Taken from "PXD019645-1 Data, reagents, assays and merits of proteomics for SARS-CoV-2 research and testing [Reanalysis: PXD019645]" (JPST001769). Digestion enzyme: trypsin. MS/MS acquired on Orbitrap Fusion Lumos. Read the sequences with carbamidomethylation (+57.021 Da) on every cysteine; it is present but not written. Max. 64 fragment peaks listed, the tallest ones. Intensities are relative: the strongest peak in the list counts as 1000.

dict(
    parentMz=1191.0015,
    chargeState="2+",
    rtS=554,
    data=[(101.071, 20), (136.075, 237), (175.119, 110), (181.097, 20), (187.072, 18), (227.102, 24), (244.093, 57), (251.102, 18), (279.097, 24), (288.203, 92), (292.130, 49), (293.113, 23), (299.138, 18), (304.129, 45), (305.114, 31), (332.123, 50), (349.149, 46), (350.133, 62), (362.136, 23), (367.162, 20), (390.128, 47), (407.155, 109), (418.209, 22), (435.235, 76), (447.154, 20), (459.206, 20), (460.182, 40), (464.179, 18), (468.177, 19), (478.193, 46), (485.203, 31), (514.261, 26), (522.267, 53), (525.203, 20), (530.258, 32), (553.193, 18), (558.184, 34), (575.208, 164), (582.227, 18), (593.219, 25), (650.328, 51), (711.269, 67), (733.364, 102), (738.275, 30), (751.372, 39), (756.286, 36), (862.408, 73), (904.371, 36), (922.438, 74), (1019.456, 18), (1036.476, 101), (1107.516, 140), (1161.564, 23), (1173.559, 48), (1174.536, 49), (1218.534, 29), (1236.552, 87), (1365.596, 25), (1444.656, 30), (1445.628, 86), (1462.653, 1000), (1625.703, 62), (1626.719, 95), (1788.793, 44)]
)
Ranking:
  EGYQDYYPEEANGNTGASPYR, probability 0.99
Error: +0.2 ppm | Cleavages seen: 16 of 20 | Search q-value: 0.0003 | Observed mass: 2379.988 Da | Residues whose order the peaks leave open: E1-G2, G13-N14, G16-A17, P19-Y20
Labelled peaks: 101.071 is Q immonium | 136.075 is Y immonium | 175.119 is y1 | 187.072 is b2 | 227.102 is internal-PE | 244.093 is internal-QD | 251.102 is internal-DY-CO | 279.097 is internal-DY | 292.130 is internal-YQ | 332.123 is b3-H2O | 349.149 is internal-GYQ | 350.133 is b3 | 407.155 is internal-YQD | 418.209 is y3-NH3 | 435.235 is y3 | 460.182 is b4-H2O | 464.179 is internal-GYQD | 478.193 is b4 | 522.267 is y4 | 575.208 is b5-H2O | 593.219 is b5 | 650.328 is y6 | 733.364 is y7-H2O | 738.275 is b6-H2O | 751.372 is y7 | 756.286 is b6 | 922.438 is y9 | 1019.456 is y10-NH3 | 1036.476 is y10 | 1107.516 is y11 | 1218.534 is y12-H2O | 1236.552 is y12 | 1365.596 is y13 | 1444.656 is y14-H2O | 1445.628 is y14-NH3 | 1462.653 is y14 | 1625.703 is y15 | 1626.719 is y15 M+1 | 1788.793 is y16